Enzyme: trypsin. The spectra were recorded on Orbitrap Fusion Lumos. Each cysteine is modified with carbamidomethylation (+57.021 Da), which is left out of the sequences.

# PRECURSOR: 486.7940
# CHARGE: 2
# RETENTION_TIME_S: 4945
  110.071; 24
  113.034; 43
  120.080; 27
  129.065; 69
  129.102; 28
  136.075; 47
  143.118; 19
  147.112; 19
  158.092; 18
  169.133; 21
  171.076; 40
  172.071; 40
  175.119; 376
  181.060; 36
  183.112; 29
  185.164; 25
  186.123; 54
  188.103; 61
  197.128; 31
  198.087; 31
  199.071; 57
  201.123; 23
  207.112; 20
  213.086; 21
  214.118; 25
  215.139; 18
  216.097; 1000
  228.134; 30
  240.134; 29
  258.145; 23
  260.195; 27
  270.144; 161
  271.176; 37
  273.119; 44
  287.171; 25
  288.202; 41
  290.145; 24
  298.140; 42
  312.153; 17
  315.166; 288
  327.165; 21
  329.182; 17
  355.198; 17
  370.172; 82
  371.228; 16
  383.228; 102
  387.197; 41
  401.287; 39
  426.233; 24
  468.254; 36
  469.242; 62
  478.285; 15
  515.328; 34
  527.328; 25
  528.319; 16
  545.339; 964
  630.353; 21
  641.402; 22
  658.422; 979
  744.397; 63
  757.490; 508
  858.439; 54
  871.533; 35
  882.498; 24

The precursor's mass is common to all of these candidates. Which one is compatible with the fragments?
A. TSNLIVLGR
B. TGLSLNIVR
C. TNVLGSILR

Select C (TNVLGSILR).

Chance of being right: 0.99
Interpreted peaks: 175.119 y1 | 288.202 y2 | 401.287 y3 | 545.339 y5 | 658.422 y6 | 757.490 y7 | 871.533 y8 | 216.097 b2 | 315.166 b3 | 158.092 y1-NH3 | 271.176 y2-NH3 | 527.328 y5-H2O | 641.402 y6-NH3 | 198.087 b2-H2O | 199.071 b2-NH3 | 298.140 b3-NH3 | 188.103 a2 | 287.171 a3 | 478.285 prec-NH3++ | 183.112 internal SI-H2O | 186.123 internal NV-CO | 201.123 internal SI | 214.118 internal NV | 240.134 internal LGS-H2O | 258.145 internal LGS | 371.228 internal LGSI